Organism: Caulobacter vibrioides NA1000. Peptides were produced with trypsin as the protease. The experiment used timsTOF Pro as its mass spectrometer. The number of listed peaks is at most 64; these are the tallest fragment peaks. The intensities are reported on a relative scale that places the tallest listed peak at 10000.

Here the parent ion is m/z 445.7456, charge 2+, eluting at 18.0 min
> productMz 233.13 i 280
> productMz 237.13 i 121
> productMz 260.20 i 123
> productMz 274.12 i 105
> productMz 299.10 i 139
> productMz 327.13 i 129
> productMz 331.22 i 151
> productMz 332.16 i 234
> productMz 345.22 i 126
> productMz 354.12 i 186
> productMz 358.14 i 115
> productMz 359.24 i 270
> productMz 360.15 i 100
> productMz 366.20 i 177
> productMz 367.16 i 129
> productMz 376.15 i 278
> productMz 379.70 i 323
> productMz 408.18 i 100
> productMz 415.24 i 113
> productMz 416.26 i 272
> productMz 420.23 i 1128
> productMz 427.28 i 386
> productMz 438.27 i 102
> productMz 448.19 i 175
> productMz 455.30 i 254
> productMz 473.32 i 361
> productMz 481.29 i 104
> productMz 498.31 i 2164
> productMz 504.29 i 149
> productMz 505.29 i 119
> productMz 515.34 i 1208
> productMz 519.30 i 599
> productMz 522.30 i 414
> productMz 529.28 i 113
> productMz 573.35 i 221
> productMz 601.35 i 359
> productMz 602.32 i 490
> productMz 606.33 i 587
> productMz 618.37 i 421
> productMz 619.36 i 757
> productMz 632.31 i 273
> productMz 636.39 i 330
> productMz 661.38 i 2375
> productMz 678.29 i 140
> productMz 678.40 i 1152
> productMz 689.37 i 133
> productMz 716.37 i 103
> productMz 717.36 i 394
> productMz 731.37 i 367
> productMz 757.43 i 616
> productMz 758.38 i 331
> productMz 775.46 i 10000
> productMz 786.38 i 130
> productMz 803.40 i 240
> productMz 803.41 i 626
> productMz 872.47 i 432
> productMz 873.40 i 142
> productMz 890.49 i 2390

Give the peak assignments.
331.22 y2
515.34 y4
678.40 y5
775.46 y6
376.15 b3
716.37 b6
427.28 y3-NH3
498.31 y4-NH3
661.38 y5-NH3
358.14 b3-H2O
890.49 precursor
332.16 internal-PYA
504.29 internal-YALR
601.35 internal-PYALR

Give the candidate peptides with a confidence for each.
* DPYALRR	very strong, 98%

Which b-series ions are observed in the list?
b3 and b6.

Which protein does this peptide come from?
Glycine--tRNA ligase beta subunit (glyS, A0A0H3C804), residues 465 to 471.

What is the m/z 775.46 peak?
What appears at m/z 775.46 is y6, namely the last 6 residues (PYALRR), charge 1+.

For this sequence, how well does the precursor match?
Calculated m/z 445.7458 implies an error of -0.4 ppm.